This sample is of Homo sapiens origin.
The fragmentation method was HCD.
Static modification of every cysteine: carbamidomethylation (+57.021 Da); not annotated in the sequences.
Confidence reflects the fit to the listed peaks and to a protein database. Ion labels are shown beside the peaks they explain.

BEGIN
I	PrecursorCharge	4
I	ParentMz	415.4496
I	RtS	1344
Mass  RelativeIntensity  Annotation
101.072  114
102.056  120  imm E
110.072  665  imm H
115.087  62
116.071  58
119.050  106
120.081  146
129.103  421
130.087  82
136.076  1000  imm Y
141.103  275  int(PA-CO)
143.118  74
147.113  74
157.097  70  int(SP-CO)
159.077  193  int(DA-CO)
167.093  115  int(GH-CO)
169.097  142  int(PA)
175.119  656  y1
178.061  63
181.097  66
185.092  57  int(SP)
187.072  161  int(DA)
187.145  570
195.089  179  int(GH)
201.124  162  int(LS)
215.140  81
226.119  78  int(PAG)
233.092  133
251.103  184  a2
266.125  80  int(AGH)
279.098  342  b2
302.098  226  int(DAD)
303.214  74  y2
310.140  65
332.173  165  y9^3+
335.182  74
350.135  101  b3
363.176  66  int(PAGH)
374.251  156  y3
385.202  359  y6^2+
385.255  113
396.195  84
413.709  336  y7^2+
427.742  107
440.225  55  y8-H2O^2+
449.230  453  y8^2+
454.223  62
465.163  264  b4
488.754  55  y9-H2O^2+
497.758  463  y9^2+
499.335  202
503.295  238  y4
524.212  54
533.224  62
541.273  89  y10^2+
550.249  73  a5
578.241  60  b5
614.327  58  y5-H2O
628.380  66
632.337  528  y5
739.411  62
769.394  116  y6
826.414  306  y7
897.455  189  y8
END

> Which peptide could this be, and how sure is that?
YDADLSPAGHEEAKR
Match probability: 99%

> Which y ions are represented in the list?
y1, y2, y3, y4, y5, y6, y7, y8, y9 and y10.